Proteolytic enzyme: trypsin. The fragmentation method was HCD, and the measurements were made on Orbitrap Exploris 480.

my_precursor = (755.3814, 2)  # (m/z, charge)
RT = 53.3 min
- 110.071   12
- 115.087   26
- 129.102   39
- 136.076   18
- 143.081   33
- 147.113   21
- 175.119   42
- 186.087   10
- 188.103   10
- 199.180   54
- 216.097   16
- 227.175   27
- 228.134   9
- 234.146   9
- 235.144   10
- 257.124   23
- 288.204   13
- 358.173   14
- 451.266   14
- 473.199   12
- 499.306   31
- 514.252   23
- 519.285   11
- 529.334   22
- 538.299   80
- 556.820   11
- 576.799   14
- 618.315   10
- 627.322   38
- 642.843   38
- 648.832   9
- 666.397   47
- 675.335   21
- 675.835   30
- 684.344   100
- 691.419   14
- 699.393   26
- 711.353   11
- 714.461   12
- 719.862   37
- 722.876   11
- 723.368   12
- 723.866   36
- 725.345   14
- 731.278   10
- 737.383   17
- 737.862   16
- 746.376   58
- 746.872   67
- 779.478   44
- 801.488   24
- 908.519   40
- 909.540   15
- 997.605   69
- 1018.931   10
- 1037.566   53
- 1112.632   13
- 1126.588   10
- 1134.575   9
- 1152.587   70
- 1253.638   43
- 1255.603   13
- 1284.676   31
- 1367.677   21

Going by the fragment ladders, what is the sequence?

The precursor at m/z 755.3814, charge 2+, has a neutral mass of 1508.748 Da.

Take water plus a proton (19.018) as the start and read the y series from the C-terminus:
y1 175.119: +156.101 = R
y2 288.204: +113.085 = L/I
y3 451.266: +163.062 = Y
y4 538.299: +87.033 = S
y5 666.397: +128.098 = K
y6 779.478: +113.081 = L/I
y7 908.519: +129.041 = E
y8 1037.566: +129.047 = E
y9 1152.587: +115.021 = D
y10 1253.638: +101.051 = T
y11 1367.677: +114.039 = N
From the last y ion up to MH+: 142.08 = possibly A + A

With a proton (1.007) as the starting point, the b ladder from the N-terminus reads:
b2 143.081: +142.074 = possibly A + A
b3 257.124: +114.043 = N
b4 358.173: +101.049 = T
b5 473.199: +115.026 = D
b7 731.278: +258.079 = possibly E + E

So far the sequence reads <142.074>NTDEELKSYLR, with masses in place of the unread parts. Read L as L or I.

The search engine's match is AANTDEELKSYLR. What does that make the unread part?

142.074 = AA (calculated 142.074)
Whole peptide: calculated 1508.747 Da, measured 1508.748.

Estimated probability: 0.99
Ions assigned:
* 115.087 = a2
* 136.076 = imm Y
* 143.081 = b2
* 175.119 = y1
* 186.087 = internal AN
* 188.103 = internal NT-CO
* 216.097 = internal NT
* 257.124 = b3
* 288.204 = y2
* 358.173 = b4
* 451.266 = y3
* 473.199 = b5
* 519.285 = y8²⁺
* 538.299 = y4
* 576.799 = y9²⁺
* 618.315 = y10-H2O²⁺
* 627.322 = y10²⁺
* 666.397 = y5
* 675.335 = y11-H2O²⁺
* 675.835 = y11-NH3²⁺
* 684.344 = y11²⁺
* 711.353 = y12-NH3²⁺
* 719.862 = y12²⁺
* 731.278 = b7
* 746.376 = precursor-H2O²⁺
* 746.872 = precursor-NH3²⁺
* 779.478 = y6
* 908.519 = y7
* 1037.566 = y8
* 1134.575 = y9-H2O
* 1152.587 = y9
* 1253.638 = y10
* 1367.677 = y11
Likely interfering peptide: ILGDDPVSGKPVSVK, 2+, precursor 755.93. Ions: y1 147.113, b2 227.175, b5 514.252, y5 529.334, y8 801.488, y10 997.605, y11 1112.632, y13 1284.676